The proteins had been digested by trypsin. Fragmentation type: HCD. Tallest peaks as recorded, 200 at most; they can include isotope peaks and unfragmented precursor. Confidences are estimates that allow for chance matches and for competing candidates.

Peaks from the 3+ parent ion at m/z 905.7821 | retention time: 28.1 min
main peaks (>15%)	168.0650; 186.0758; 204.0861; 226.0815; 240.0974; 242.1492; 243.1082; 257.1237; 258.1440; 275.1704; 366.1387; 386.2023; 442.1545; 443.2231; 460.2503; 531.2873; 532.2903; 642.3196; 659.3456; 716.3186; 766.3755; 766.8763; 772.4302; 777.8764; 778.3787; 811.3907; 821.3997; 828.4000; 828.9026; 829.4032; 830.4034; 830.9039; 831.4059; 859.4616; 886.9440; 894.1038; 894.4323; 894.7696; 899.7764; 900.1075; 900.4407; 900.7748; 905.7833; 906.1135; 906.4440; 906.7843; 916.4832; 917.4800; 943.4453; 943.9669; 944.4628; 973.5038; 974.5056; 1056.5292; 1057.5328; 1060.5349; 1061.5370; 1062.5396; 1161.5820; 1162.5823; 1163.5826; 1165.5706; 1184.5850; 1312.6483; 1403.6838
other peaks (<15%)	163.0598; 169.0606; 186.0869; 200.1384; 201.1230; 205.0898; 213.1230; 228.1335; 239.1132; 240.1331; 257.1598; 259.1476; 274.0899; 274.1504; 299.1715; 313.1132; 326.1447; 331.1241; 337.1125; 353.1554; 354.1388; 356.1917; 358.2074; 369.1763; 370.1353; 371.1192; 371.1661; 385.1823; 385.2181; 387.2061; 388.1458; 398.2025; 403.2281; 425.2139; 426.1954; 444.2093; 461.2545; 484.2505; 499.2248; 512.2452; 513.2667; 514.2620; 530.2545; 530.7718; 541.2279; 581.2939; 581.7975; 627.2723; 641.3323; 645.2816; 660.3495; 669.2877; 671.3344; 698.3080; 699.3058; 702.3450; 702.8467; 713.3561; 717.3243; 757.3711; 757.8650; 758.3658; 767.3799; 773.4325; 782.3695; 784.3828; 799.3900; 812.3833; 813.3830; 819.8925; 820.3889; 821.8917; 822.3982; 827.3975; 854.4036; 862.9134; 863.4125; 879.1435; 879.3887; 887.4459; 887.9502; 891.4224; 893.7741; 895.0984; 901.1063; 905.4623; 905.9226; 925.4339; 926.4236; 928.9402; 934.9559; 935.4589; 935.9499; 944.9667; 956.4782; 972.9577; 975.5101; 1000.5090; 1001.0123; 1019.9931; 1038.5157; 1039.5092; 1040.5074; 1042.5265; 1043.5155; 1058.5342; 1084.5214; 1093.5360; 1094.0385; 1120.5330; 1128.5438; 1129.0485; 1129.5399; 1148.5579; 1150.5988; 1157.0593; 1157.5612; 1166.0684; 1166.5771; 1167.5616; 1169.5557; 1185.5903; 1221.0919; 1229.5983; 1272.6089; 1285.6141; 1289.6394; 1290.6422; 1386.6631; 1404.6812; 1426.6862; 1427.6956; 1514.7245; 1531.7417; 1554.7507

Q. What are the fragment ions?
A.
  275.1704 y2+ +QK
  403.2281 y3+ +Q
  460.2503 y4+ +G
  531.2873 y5+ +A
  659.3456 y6+ +Q
  772.4302 y7+ +L
  859.4616 y8+ +S
  916.4832 y9+ +G
  973.5038 y10+ +G
  1060.5349 y11+ +S
  530.7718 y11++
  1161.5820 y12+ +T
  581.2939 y12++
  1289.6394 y13+ +Q
  1403.6838 y14+ +N
  702.3450 y14++
  1531.7417 y15+ +Q
  766.3755 y15++
  830.4034 y16++ +Q
  886.9440 y17++ +I
  943.9669 y18++ +N
  1000.5090 y19++ +L
  1093.5360 y21++ +DA
  1165.5706 y23++ +GS
  1229.5983 y24++ +Q
  258.1440 b3+ +SGL
  386.2023 b4+ +Q
  443.2231 b5+ +G
  530.2545 b6+ +S
  645.2816 b7+ +D
  716.3186 b8+ +A
  829.4032 b9+ +L
  943.4453 b10+ +N
  1056.5292 b11+ +I
  1184.5850 b12+ +Q
  1312.6483 b13+ +Q
  1426.6862 b14+ +N
  1554.7507 b15+ +Q
  257.1598 y2-H2O+
  385.2181 y3-H2O+
  514.2620 y5-NH3+
  642.3196 y6-NH3+
  956.4782 y10-NH3+
  1042.5265 y11-H2O+
  1043.5155 y11-NH3+
  1272.6089 y13-NH3+
  1386.6631 y14-NH3+
  1514.7245 y15-NH3+
  757.3711 y15-H2O++
  757.8650 y15-NH3++
  821.3997 y16-H2O++
  934.9559 y18-H2O++
  935.4589 y18-NH3++
  1128.5438 y22-NH3++
  1157.0593 y23-NH3++
  1221.0919 y24-NH3++
  240.1331 b3-H2O+
  369.1763 b4-NH3+
  425.2139 b5-H2O+
  426.1954 b5-NH3+
  512.2452 b6-H2O+
  627.2723 b7-H2O+
  698.3080 b8-H2O+
  811.3907 b9-H2O+
  812.3833 b9-NH3+
  925.4339 b10-H2O+
  926.4236 b10-NH3+
  1038.5157 b11-H2O+
  1039.5092 b11-NH3+
  1167.5616 b12-NH3+
  358.2074 a4+
  899.7764 precursor-H2O+++
  900.1075 precursor-NH3+++
  905.7833 precursor+++
  186.0869 int. QG
  200.1384 int. LN-CO
  201.1230 int. SL
  228.1335 int. LN
  242.1492 int. LQ
  243.1082 int. QN
  257.1237 int. QQ
  299.1715 int. GLQ
  331.1241 int. GSDA
  356.1917 int. NIQ
  371.1661 int. QQN
  385.1823 int. QAGQ
  388.1458 int. QGSD
  484.2505 int. NIQQ
  499.2248 int. QQNQ
  259.1476 b3+ 13C
  387.2061 b4+ 13C
  461.2545 y4+ 13C
  532.2903 y5+ 13C
  581.7975 y12++ 13C
  660.3495 y6+ 13C
  699.3058 b8-H2O+ 13C
  702.8467 y14++ 13C
  717.3243 b8+ 13C
  758.3658 y15-NH3++ 13C
  766.8763 y15++ 13C
  767.3799 y15++ 13C2
  773.4325 y7+ 13C
  813.3830 b9-NH3+ 13C
  830.9039 y16++ 13C
  831.4059 y16++ 13C2
  887.4459 y17++ 13C
  887.9502 y17++ 13C2
  900.4407 precursor-NH3+++ 13C
  900.7748 precursor-NH3+++ 13C2
  901.1063 precursor-NH3+++ 13C3
  906.1135 precursor+++ 13C
  906.4440 precursor+++ 13C2
  906.7843 precursor+++ 13C3
  917.4800 y9+ 13C
  944.4628 y18++ 13C
  944.9667 y18++ 13C2
  974.5056 y10+ 13C
  975.5101 y10+ 13C2
  1001.0123 y19++ 13C
  1040.5074 b11-NH3+ 13C
  1057.5328 b11+ 13C
  1058.5342 b11+ 13C2
  1061.5370 y11+ 13C
  1062.5396 y11+ 13C2
  1094.0385 y21++ 13C
  1129.0485 y22-NH3++ 13C
  1157.5612 y23-NH3++ 13C
  1162.5823 y12+ 13C
  1163.5826 y12+ 13C2
  1166.0684 y23++ 13C
  1166.5771 y23++ 13C2
  1185.5903 b12+ 13C
  1290.6422 y13+ 13C
  1404.6812 y14+ 13C
  1427.6956 b14+ 13C

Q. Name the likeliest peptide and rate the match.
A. SGLQGSDALNIQQNQTSGGSLQAGQQK
Probability correct: 0.99

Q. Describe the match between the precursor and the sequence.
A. Theory gives m/z 905.7813; the error is then +0.9 ppm.

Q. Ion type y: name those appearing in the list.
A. y2, y3, y4, y5, y6, y7, y8, y9, y10, y11, y12, y13, y14, y15, y16, y17, y18, y19, y21, y23 and y24.

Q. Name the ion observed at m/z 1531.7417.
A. Peak at m/z 1531.7417, assigned y15+: the last 15 residues (QNQTSGGSLQAGQQK), charge 1+.